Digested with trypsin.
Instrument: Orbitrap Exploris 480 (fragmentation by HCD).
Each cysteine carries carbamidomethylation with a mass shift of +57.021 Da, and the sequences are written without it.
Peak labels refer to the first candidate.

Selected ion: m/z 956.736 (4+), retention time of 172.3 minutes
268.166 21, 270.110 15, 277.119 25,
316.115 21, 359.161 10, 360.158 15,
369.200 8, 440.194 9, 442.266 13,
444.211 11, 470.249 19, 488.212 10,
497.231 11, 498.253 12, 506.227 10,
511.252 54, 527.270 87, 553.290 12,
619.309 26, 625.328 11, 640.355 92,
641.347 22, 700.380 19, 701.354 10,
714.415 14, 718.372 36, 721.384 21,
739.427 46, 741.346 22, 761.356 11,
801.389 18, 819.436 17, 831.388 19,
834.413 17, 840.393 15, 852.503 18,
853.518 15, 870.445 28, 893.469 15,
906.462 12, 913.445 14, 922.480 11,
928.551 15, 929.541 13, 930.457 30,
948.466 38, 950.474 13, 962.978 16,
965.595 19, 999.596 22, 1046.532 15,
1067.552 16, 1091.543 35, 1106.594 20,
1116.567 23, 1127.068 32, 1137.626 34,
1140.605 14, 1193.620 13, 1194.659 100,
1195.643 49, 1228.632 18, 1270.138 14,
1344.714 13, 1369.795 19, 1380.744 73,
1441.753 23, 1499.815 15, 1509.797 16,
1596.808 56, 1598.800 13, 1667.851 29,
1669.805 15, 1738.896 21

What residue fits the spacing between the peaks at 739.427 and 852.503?
Measured gap 113.076 versus residue mass 113.084: a match to leucine or isoleucine (L/I).

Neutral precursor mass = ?
3822.915 Da, calculated as (m/z − 1.00728) × 4.

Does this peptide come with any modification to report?
Yes. To report: deamidation on N20.

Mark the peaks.
369.200 -> y3 +HGR | 470.249 -> y4 +T | 527.270 -> y5 +G | 640.355 -> y6 +I | 739.427 -> y7 +V | 852.503 -> y8 +L | 965.595 -> y9 +L | 1137.626 -> y11 +GD | 1194.659 -> y12 +G | 1380.744 -> y13 +W | 1509.797 -> y14 +E | 1596.808 -> y15 +S | 1667.851 -> y16 +A | 834.413 -> y16²⁺ | 1738.896 -> y17 +A | 962.978 -> y19²⁺ +N(deam)A | 1091.543 -> y22²⁺ +GSI | 1127.068 -> y23²⁺ +A | 870.445 -> y27³⁺ | 277.119 -> b2 +FE | 506.227 -> b4 +TQ | 619.309 -> b5 +L | 718.372 -> b6 +V | 819.436 -> b7 +T | 948.466 -> b8 +E | 1116.567 -> b10 +PA | 360.158 -> b3-H2O | 488.212 -> b4-H2O | 700.380 -> b6-H2O | 701.354 -> b6-NH3 | 930.457 -> b8-H2O | 268.166 -> PAV internal | 442.266 -> TQLV internal | 511.252 -> PAVAGD internal

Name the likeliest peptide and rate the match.
1) FETQLVTEPAVAGDIAGSIN(deam)AAASEWGGDLLVIGTHGR	85%

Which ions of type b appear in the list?
b2, b4, b5, b6, b7, b8 and b10.

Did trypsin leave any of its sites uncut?
Missed sites: 0.

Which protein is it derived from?
Universal stress protein, UspA family (uspA8, Q1LI08), residues 86 to 123.

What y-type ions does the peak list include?
y3, y4, y5, y6, y7, y8, y9, y11, y12, y13, y14, y15, y16, y17, y19, y22, y23 and y27.